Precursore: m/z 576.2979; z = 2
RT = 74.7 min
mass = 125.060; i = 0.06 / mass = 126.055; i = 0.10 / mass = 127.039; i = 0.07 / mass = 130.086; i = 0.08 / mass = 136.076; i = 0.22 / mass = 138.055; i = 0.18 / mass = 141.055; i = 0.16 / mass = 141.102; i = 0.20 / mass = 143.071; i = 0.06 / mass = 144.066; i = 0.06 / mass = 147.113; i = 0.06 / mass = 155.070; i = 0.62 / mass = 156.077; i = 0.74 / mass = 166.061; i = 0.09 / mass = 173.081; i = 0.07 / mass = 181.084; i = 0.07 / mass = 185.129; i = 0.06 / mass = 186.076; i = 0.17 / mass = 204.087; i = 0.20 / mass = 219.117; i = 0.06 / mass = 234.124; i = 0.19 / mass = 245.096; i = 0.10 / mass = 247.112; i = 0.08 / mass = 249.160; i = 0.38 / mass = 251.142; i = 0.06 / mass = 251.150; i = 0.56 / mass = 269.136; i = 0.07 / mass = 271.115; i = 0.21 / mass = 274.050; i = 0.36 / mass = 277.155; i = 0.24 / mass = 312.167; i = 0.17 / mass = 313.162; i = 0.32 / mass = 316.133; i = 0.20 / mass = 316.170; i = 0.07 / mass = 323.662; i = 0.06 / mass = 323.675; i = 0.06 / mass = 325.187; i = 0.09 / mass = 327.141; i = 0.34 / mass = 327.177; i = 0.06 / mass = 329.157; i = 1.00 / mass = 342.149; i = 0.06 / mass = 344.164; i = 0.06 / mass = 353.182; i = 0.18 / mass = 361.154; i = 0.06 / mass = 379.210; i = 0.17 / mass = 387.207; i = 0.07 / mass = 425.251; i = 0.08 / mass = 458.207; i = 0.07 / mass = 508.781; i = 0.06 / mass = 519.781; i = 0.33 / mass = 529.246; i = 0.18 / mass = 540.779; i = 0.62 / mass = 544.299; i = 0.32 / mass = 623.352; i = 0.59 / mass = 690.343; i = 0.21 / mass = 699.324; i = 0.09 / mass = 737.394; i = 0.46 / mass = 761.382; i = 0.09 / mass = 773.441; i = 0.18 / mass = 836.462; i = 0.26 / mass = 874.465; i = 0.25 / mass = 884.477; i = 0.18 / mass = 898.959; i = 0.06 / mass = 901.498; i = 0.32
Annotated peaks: 156.077: y1 | 312.167: y3 | 425.251: y4 | 623.352: y6 | 737.394: y7 | 836.462: y8 | 540.779: y10^2 | 316.133: b3 | 529.246: b5 | 508.781: y10-CH4SO^2 | 141.102: a2 | 544.299: precursor-CH4SO^2 | 344.164: internal PM(ox)V | 361.154: internal M(ox)VN | 458.207: internal PM(ox)VN
Shortlist: {"APM(ox)VNPTLGVH": "95%"}
PTMs: oxidation on M3 | Formula: C50H82N14O15S | Calculated mass: 1150.5805 Da | Precursor error: +0.7 ppm | Explained intensity: 32% | Backbone bonds with an ion: 7 of 10 | Organism: Homo sapiens | Measured neutral mass: 1150.581 Da

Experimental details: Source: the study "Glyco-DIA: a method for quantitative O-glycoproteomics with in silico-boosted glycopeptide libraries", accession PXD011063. Sample from Homo sapiens. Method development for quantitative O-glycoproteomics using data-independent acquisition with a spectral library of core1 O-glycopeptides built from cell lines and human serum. Experimental condition: material: serum; depletion: top 12 abundant proteins depleted; extract: Jacalin lectin enrichment (T/Tn glycopeptides), high-pH fractionated. Digested with trypsin. Measured on Orbitrap Fusion (HCD).